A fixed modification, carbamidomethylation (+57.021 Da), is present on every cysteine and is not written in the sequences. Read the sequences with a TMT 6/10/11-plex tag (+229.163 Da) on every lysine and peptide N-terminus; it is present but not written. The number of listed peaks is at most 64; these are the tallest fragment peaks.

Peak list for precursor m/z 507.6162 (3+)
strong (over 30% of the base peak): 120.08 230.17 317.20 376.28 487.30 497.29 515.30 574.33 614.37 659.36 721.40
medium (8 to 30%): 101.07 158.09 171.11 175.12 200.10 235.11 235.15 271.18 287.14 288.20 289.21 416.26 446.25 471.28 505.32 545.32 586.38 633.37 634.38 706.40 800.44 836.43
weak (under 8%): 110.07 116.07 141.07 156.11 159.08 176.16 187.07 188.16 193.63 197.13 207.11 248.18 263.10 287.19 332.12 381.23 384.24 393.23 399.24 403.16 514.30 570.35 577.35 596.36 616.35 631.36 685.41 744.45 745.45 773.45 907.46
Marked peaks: 175.12: y1 +R, 288.20: y2 +I, 416.26: y3 +Q, 487.30: y4 +A, 574.33: y5 +S, 721.40: y6 +F, 836.43: y7 +D, 907.46: y8 +A, 317.20: b1 +S, 515.30: b3 +PT, 614.37: b4 +V, 685.41: b5 +A, 800.44: b6 +D, 158.09: y1-17, 271.18: y2-17, 399.24: y3-17, 497.29: b3-18, 596.36: b4-18, 289.21: a1, 586.38: a4, 141.07: int. SA-18, 159.08: int. SA, 171.11: int. VA, 187.07: int. AD, 200.10: int. AQ, 207.11: int. FS-28, 235.11: int. FS, 263.10: int. DF, 287.14: int. SAQ, 101.07: imm. Q, 120.08: imm. F, 230.17: whole tag
Peptide candidates: {"SPTVADFSAQIR": "99%"}
Formula: C64[13C]4H110N17[15N]O21
Precursor mass error: +4.6 ppm
Explained intensity: 72%
Protein: Cullin-associated NEDD8-dissociated protein 2 (Cand2, Q6ZQ73)
Position in protein: 1196-1207
Species: Mus musculus
Measured neutral mass: 1519.827 Da

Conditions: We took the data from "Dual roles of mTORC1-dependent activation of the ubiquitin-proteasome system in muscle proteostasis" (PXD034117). The sample was taken from Mus musculus. Sample details: material: skeletal muscle. For digestion, trypsin was used. Mass spectrometer used: Q Exactive HF.